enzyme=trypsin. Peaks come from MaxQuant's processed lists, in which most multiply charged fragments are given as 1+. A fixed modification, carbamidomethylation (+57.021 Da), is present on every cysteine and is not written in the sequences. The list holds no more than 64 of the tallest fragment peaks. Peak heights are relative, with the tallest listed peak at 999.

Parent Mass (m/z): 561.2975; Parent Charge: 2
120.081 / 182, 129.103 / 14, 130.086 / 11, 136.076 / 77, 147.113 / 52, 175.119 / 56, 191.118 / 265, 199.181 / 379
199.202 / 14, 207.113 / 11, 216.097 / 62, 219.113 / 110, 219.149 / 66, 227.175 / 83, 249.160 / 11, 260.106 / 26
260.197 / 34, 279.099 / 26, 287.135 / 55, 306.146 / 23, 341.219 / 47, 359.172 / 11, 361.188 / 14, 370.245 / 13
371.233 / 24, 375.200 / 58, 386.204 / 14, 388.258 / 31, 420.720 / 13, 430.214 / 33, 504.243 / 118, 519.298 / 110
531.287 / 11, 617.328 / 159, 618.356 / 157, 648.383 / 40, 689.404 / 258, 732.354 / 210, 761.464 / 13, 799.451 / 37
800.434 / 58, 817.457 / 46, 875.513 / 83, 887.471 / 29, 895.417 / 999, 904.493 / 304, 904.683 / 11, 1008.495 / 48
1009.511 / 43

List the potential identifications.
LIYDIEAER (99%)

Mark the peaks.
mz,ion
136.076,imm Y
175.119,y1
199.181,a2
227.175,b2
279.099,int(YD)
287.135,y2-NH3
375.200,y3
504.243,y4
617.328,y5
618.356,b5
732.354,y6
800.434,b7-H2O
895.417,y7
1008.495,y8

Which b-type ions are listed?
b2 and b5.